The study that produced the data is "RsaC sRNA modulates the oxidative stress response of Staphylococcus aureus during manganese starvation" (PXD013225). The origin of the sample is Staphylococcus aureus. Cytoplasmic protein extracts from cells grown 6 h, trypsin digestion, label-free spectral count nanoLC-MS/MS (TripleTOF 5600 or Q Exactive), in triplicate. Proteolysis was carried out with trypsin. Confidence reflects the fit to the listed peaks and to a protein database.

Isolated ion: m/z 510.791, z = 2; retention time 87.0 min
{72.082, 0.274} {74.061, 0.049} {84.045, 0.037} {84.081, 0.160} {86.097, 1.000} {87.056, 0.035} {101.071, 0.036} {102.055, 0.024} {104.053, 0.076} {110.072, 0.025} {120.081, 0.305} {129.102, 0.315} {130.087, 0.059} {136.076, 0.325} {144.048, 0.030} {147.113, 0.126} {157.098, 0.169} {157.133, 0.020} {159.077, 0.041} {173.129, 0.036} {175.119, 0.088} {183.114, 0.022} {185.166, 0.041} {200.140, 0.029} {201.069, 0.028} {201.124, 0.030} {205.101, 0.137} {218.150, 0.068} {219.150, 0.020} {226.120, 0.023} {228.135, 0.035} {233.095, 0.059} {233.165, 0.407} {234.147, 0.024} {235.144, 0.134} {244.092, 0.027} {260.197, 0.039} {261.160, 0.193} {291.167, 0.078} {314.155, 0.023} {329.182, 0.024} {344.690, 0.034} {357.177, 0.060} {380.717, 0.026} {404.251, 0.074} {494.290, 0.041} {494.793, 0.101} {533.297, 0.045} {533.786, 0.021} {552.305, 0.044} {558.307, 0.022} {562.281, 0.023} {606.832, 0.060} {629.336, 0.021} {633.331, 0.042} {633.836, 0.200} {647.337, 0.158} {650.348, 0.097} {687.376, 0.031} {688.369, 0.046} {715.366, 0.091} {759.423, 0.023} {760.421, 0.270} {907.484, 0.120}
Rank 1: IFINEIGSK [0.99]
Modifications: none; Explained intensity: 57%; Cleavages seen: 8 of 8; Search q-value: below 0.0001; Neutral mass: 1019.567 Da; Residues whose order the peaks leave open: none
Fragment ions:
{72.082, 0.274} [unknown] {74.061, 0.049} [unknown] {84.045, 0.037} [imm. E-H2O] {84.081, 0.160} [imm. K-NH3] {86.097, 1.000} [imm. L/I] {87.056, 0.035} [imm. N] {101.071, 0.036} [unknown] {102.055, 0.024} [imm. E] {104.053, 0.076} [unknown] {110.072, 0.025} [unknown] {120.081, 0.305} [imm. F] {129.102, 0.315} [y1-H2O] {130.087, 0.059} [y1-NH3] {136.076, 0.325} [unknown] {144.048, 0.030} [unknown] {147.113, 0.126} [y1] {157.098, 0.169} [unknown] {157.133, 0.020} [unknown] {159.077, 0.041} [unknown] {173.129, 0.036} [unknown] {175.119, 0.088} [unknown] {183.114, 0.022} [unknown] {185.166, 0.041} [unknown] {200.140, 0.029} [internal-IN-CO] {201.069, 0.028} [unknown] {201.124, 0.030} [unknown] {205.101, 0.137} [unknown] {218.150, 0.068} [unknown] {219.150, 0.020} [unknown] {226.120, 0.023} [unknown] {228.135, 0.035} [internal-IN] {233.095, 0.059} [unknown] {233.165, 0.407} [a2] {234.147, 0.024} [y2] {235.144, 0.134} [unknown] {244.092, 0.027} [internal-NE] {260.197, 0.039} [unknown] {261.160, 0.193} [b2] {291.167, 0.078} [y3] {314.155, 0.023} [unknown] {329.182, 0.024} [unknown] {344.690, 0.034} [unknown] {357.177, 0.060} [internal-INE] {380.717, 0.026} [y7^2+] {404.251, 0.074} [y4] {494.290, 0.041} [unknown] {494.793, 0.101} [unknown] {533.297, 0.045} [y5] {533.786, 0.021} [unknown] {552.305, 0.044} [unknown] {558.307, 0.022} [unknown] {562.281, 0.023} [unknown] {606.832, 0.060} [unknown] {629.336, 0.021} [unknown] {633.331, 0.042} [unknown] {633.836, 0.200} [unknown] {647.337, 0.158} [y6] {650.348, 0.097} [unknown] {687.376, 0.031} [unknown] {688.369, 0.046} [unknown] {715.366, 0.091} [unknown] {759.423, 0.023} [unknown] {760.421, 0.270} [y7] {907.484, 0.120} [y8]